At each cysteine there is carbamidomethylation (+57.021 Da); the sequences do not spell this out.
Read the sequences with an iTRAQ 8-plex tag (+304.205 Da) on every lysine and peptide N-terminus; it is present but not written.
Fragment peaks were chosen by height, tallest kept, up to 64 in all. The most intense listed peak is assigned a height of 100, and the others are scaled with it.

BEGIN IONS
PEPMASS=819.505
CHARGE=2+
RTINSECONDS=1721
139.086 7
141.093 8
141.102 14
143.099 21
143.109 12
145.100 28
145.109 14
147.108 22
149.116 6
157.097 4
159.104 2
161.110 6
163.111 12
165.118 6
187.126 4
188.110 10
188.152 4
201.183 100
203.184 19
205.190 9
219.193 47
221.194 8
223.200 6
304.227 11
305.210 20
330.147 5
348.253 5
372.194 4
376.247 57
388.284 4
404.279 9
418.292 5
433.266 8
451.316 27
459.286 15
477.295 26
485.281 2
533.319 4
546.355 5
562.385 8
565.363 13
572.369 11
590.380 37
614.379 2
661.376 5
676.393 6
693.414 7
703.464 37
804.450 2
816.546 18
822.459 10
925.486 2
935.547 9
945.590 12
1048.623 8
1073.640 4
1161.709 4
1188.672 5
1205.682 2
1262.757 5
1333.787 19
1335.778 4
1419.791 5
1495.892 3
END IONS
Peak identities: 451.316 (y1) | 565.363 (y2) | 693.414 (y3) | 822.459 (y4) | 935.547 (y5) | 1048.623 (y6) | 1161.709 (y7) | 1262.757 (y8) | 376.247 (b1) | 477.295 (b2) | 590.380 (b3) | 703.464 (b4) | 816.546 (b5) | 945.590 (b6) | 1073.640 (b7) | 676.393 (y3-NH3) | 804.450 (y4-H2O) | 459.286 (b2-H2O) | 572.369 (b3-H2O) | 348.253 (a1) | 562.385 (a3) | 305.210 (intact tag)
Peptide candidates:
#1 ATLLLEQNK | 0.99
Modifications: only the fixed ones | Share of listed intensity explained: 42% | Protein match: Large ribosomal subunit protein uL23 (rplW, B0JI01) | Residues: 23-31

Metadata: Species of origin: Microcystis aeruginosa. Cells ground in liquid nitrogen, TCA/acetone precipitation, SDT lysis, FASP trypsin digestion, 8-plex iTRAQ labelling, pooled, SCX fractionation into 15 fractions, C18 nanoLC-MS/MS (60 min) on Q Exactive, positive mode, top-10 HCD. Protein digestion was performed with trypsin. The instrument in this experiment was Q Exactive HF; ions were fragmented by HCD.